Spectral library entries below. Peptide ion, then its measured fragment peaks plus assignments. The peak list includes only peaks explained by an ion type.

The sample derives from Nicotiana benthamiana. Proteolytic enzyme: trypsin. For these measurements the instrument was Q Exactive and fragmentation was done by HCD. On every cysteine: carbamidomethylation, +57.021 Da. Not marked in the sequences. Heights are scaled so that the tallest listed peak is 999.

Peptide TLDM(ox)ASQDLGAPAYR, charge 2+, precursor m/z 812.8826
175.1183 = 243 (y1);
187.1431 = 404 (a2);
215.1393 = 188 (b2);
263.0678 = 195 (internal-DM(ox));
330.1674 = 296 (b3);
338.1817 = 237 (y2);
506.2723 = 999 (y4);
577.3082 = 206 (y5);
634.3303 = 565 (y6);
747.4178 = 305 (y7);
862.4363 = 279 (y8);
990.5044 = 334 (y9);
1077.5266 = 593 (y10);
1148.5685 = 426 (y11);
1346.6399 = 159 (y13-CH4SO)
Estimated confidence: 0.99

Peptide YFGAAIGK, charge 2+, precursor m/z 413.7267
186.1237 = 151 (y2-H2O);
200.1030 = 350 (internal-GAA);
204.1342 = 500 (y2);
242.1503 = 76 (internal-AIG);
276.1335 = 90 (internal-FGA);
283.1440 = 886 (a2);
311.1393 = 68 (b2);
313.1870 = 109 (internal-GAAI);
317.2181 = 297 (y3);
347.1707 = 178 (internal-FGAA);
388.2548 = 184 (y4);
459.2934 = 101 (y5);
516.3139 = 999 (y6);
663.3829 = 422 (y7)
Estimated confidence: 0.99

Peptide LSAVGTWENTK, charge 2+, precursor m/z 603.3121
159.0757 = 59 (internal-SA);
159.0908 = 38 (imm W);
171.1127 = 52 (internal-AV);
173.1284 = 187 (a2);
183.1127 = 330 (b2-H2O);
201.1233 = 174 (b2);
230.1492 = 27 (y2-H2O);
240.1330 = 19 (internal-SAV-H2O);
248.1595 = 45 (y2);
254.1496 = 599 (b3-H2O);
258.1446 = 51 (internal-SAV);
272.1600 = 219 (b3);
288.1346 = 15 (internal-TW);
315.1648 = 13 (internal-SAVG);
316.1283 = 23 (internal-WE);
329.1815 = 21 (internal-AVGT);
343.2339 = 113 (a4);
344.1941 = 14 (y3-H2O);
345.1801 = 29 (y3-NH3);
362.2029 = 160 (y3);
371.2277 = 32 (b4);
409.1948 = 36 (y7-H2O²⁺);
430.1702 = 23 (internal-WEN);
458.7309 = 44 (y8-H2O²⁺);
473.2343 = 36 (y4-H2O);
491.2458 = 125 (y4);
494.2480 = 11 (y9-H2O²⁺);
660.2980 = 18 (y5-NH3);
677.3241 = 165 (y5);
760.3590 = 15 (y6-H2O);
778.3734 = 148 (y6);
817.3832 = 136 (y7-H2O);
835.3935 = 999 (y7);
916.4501 = 41 (y8-H2O);
934.4625 = 298 (y8);
987.4955 = 39 (y9-H2O);
1005.4996 = 272 (y9);
1074.5154 = 45 (y10-H2O);
1092.5302 = 233 (y10)
Estimated confidence: 0.99

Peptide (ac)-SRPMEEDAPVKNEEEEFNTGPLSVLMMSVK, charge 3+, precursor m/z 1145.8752
286.1479 = 255 (b2);
333.2116 = 242 (y3);
439.2284 = 116 (y8-NH3²⁺);
464.2515 = 166 (y4);
595.2953 = 222 (y5);
698.8324 = 100 (b12²⁺);
708.3763 = 226 (y6);
763.3461 = 106 (b13²⁺);
772.3246 = 114 (b6);
887.3478 = 697 (b7);
894.4734 = 148 (y8);
948.4039 = 105 (b16-NH3²⁺);
956.9136 = 168 (b16²⁺);
958.3848 = 999 (b8);
1030.4459 = 99 (b17²⁺);
1087.4484 = 274 (b18²⁺);
1104.6060 = 339 (y10);
1126.5111 = 176 (a10);
1129.4910 = 117 (b19-NH3²⁺);
1137.9955 = 138 (b19²⁺);
1139.8734 = 148 (parent-H2O³⁺);
1140.1985 = 556 (parent-NH3³⁺);
1154.5060 = 724 (b10);
1157.9921 = 105 (b20-NH3²⁺);
1161.6294 = 568 (y11);
1166.5007 = 141 (b20²⁺);
1262.6715 = 300 (y12);
1275.1290 = 113 (y23²⁺);
1275.6295 = 199 (y23²⁺ M+1);
1282.6061 = 200 (b11);
1356.1038 = 113 (b24-NH3²⁺);
1376.7275 = 359 (y13);
1523.7808 = 267 (y14);
1652.8108 = 146 (y15);
1781.8596 = 127 (y16)
Estimated confidence: 0.99

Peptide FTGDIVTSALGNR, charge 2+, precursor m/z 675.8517
175.1186 = 434 (y1);
221.1284 = 287 (a2);
242.1500 = 133 (internal-ALG);
249.1229 = 468 (b2);
421.1724 = 164 (b4);
617.3371 = 210 (y6);
718.3876 = 585 (y7);
800.4344 = 119 (y8-NH3);
817.4590 = 999 (y8);
930.5376 = 148 (y9);
1102.5856 = 496 (y11)
Estimated confidence: 0.99